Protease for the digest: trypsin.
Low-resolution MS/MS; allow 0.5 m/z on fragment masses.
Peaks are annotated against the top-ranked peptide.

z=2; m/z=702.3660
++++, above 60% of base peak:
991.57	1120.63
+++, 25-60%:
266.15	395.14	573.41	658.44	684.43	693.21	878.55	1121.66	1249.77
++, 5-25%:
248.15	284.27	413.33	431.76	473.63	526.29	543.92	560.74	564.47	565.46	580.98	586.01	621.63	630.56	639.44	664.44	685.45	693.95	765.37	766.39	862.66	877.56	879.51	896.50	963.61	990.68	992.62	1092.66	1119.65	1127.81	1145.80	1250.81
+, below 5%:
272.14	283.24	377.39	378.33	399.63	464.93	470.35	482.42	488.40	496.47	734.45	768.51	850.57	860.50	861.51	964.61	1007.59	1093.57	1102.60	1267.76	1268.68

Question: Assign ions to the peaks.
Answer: 284.27 y2, 413.33 y3, 526.29 y4, 639.44 y5, 768.51 y6, 1145.80 y9, 573.41 y9^2, 630.56 y10^2, 470.35 b5, 765.37 b7, 878.55 b8, 991.57 b9, 1120.63 b10, 1249.77 b11, 266.15 y2-H2O, 564.47 y9-H2O^2, 860.50 b8-H2O, 861.51 b8-NH3, 1102.60 b10-H2O, 850.57 a8, 963.61 a9, 1092.66 a10, 693.21 prec-H2O^2, 766.39 b7 M+1, 879.51 b8 M+1, 992.62 b9 M+1, 1121.66 b10 M+1, 1250.81 b11 M+1

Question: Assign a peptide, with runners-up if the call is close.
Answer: SGNPNR[Label:13C(6)15N(4)]ELLEEK[Label:13C(6)15N(2)]
Posterior probability: 99%

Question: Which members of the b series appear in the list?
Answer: b5, b7, b8, b9, b10 and b11.

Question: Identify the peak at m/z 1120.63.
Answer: What appears at m/z 1120.63 is b10, namely the first 10 residues (SGNPNRELLE), charge 1+.